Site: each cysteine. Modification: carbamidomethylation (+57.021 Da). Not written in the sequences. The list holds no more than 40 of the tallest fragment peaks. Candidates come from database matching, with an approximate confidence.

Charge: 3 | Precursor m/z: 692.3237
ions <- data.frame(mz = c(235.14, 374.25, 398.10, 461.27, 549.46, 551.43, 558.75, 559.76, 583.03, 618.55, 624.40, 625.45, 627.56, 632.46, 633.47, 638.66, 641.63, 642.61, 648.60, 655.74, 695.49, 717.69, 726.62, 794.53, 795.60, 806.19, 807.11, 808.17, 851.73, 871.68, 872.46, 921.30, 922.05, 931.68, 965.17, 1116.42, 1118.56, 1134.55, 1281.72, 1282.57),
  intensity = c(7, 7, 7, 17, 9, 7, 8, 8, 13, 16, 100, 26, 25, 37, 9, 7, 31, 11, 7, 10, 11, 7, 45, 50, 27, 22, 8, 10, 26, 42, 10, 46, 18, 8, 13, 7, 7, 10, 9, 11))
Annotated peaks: 235.14 b2+, 374.25 y3+, 398.10 y7++, 461.27 y4+, 549.46 y10-H2O++, 624.40 y5+, 625.45 y5+ isotope, 632.46 b12-H2O++, 641.63 b12++, 695.49 y6+, 726.62 b14++, 794.53 y7+, 795.60 y7+ isotope, 806.19 y15++, 808.17 b15++, 851.73 b16++, 871.68 y16++, 921.30 y17++, 965.17 b18++, 1116.42 b11-H2O+, 1134.55 b11+, 1281.72 b12+
Ranking: {"AYVMGEHGDSSFVAYSNIK": "confident"}
Mods: none
Chemical formula: C92H135N23O30S
Cleavages seen: 10 of 18
Source protein: L-lactate dehydrogenase (ldh, P0C0J2)
Taxon: Mesomycoplasma hyopneumoniae
Neutral mass: 2073.949 Da
Residues whose order the peaks leave open: A1-Y2, G5-S11, N17-I18

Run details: Species listed for the study: Mesomycoplasma hyopneumoniae 232 and Mycoplasma feriruminatoris. Protein cleavage by trypsin. MS2 spectra: CID, acquired on LTQ Orbitrap Velos. Low-resolution MS/MS; allow 0.5 m/z on fragment masses.